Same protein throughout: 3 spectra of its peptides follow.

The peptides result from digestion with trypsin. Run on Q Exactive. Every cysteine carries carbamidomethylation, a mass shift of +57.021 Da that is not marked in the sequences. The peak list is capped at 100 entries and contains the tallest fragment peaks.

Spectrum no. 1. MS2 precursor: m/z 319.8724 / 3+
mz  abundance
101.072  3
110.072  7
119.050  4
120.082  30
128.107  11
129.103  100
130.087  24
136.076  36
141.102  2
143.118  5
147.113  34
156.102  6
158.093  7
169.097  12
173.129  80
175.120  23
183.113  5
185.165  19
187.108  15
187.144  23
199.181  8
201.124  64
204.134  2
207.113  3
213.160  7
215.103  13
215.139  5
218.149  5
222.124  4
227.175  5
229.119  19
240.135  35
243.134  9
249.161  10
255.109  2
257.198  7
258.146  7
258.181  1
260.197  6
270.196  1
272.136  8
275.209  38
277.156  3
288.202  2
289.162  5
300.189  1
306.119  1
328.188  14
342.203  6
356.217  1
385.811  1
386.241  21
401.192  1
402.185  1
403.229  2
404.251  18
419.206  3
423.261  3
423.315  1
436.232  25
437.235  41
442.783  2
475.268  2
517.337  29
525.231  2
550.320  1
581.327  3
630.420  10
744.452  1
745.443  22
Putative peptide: IVDIIEKK - confident
Ions assigned:
129.10  y1-H2O
275.21  y2
147.11  y1
517.34  y4
130.09  y1-NH3
745.44  y6
386.24  y3-H2O
185.17  a2
404.25  y3
328.19  b3
630.42  y5
257.20  y2-H2O
213.16  b2
342.20  int(DII)
423.26  b4-H2O
258.18  y2-NH3
356.22  int(IIE)
300.19  a3

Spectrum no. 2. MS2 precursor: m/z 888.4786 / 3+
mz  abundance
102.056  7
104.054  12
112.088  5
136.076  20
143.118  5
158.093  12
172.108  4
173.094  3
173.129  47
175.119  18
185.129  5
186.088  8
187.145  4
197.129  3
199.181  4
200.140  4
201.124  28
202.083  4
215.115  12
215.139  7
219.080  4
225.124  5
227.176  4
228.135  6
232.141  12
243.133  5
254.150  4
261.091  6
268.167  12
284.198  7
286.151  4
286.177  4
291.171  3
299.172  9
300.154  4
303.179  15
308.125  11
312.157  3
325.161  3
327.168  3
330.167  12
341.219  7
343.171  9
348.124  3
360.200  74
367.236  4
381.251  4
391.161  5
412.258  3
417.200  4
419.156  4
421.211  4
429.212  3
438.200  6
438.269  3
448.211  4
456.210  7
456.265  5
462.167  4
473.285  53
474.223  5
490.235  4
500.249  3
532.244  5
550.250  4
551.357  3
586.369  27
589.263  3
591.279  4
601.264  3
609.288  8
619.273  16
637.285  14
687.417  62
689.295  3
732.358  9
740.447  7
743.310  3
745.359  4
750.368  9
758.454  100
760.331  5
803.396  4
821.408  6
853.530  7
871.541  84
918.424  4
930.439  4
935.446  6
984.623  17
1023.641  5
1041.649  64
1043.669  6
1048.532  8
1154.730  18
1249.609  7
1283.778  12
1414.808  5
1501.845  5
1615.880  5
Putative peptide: SLESGYIANINSMELGILATLLGAGR - confident
Ions assigned:
758.45  y8
871.54  y9
360.20  y4
1041.65  y11
687.42  y7
473.29  y5
173.13  a2
201.12  b2
586.37  y6
136.08  Y immonium
1154.73  y12
175.12  y1
984.62  y10
619.27  b6-H2O
303.18  y3
637.29  b6
232.14  y2
1283.78  y13
268.17  int(LAT-H2O)
215.12  y2-NH3
104.05  M immonium
158.09  y1-NH3
330.17  b3
308.13  int(SGY)
750.37  b7
732.36  b7-H2O
343.17  y4-NH3
299.17  int(IAN)
609.29  a6
186.09  int(AN)
1048.53  b10
740.45  y8-H2O
853.53  y9-H2O
284.20  int(LGI)
1249.61  b12
102.06  E immonium
215.14  int(TL)
456.21  b5-H2O
228.14  int(NI)
935.45  b9
821.41  b8
261.09  int(ME)
1023.64  y11-H2O
112.09  R-NH3 immonium
225.12  int(LE-H2O)
474.22  b5
1501.85  y15
1615.88  y16
185.13  int(IA)
243.13  int(LE)
1414.81  y14
227.18  int(IL)
462.17  int(NSME)
421.21  int(SGYI)
286.18  int(LAT)
200.14  int(NI-CO)
187.15  int(TL-CO)
199.18  int(IL-CO)
202.08  int(NS)
286.15  y3-NH3
219.08  int(SM)
918.42  b9-NH3
300.15  int(ELG)
417.20  b4
803.40  b8-H2O
412.26  int(IANI)
173.09  int(AT)
348.12  int(SME)
197.13  int(TL-H2O)
312.16  b3-H2O
429.21  int(NINS)

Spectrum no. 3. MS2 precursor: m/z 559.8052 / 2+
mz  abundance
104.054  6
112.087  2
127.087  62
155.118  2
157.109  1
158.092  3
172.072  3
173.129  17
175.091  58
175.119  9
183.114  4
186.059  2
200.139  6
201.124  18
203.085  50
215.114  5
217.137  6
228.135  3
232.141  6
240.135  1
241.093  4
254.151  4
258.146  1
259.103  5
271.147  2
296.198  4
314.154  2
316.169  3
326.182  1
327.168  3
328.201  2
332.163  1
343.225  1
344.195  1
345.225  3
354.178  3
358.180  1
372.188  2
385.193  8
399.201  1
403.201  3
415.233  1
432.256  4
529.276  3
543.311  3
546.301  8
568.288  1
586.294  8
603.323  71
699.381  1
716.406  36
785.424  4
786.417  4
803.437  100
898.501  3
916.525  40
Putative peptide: AMISIGNSLGR - confident
Ions assigned:
803.44  y8
603.32  y6
175.09  a2
203.09  b2
916.53  y9
716.41  y7
201.12  int(IS)
173.13  int(IS-CO)
175.12  y1
385.19  b4-H2O
546.30  y5
586.29  y6-NH3
104.05  M immonium
232.14  y2
259.10  int(GNS)
215.11  y2-NH3
785.42  y8-H2O
432.26  y4
786.42  y8-NH3
183.11  int(IS-H2O)
241.09  int(GNS-H2O)
403.20  b4
158.09  y1-NH3
316.17  b3
345.23  y3
172.07  int(GN)
529.28  y5-NH3
112.09  R-NH3 immonium
372.19  int(SIGN)
328.20  y3-NH3
314.15  int(MIS-H2O)
699.38  y7-NH3
415.23  y4-NH3
157.11  y1-H2O
240.14  int(SIG-H2O)
258.15  int(SIG)
332.16  int(MIS)

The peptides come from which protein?
thymidine phosphorylase (FUT82_12420, A0AAE6IV10, Treponema phagedenis).

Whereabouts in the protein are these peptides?
IVDIIEKK (3-10), AMISIGNSLGR (220-230), SLESGYIANINSMELGILATLLGAGR (340-365).

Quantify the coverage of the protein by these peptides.
Coverage 10% (45/433 residues).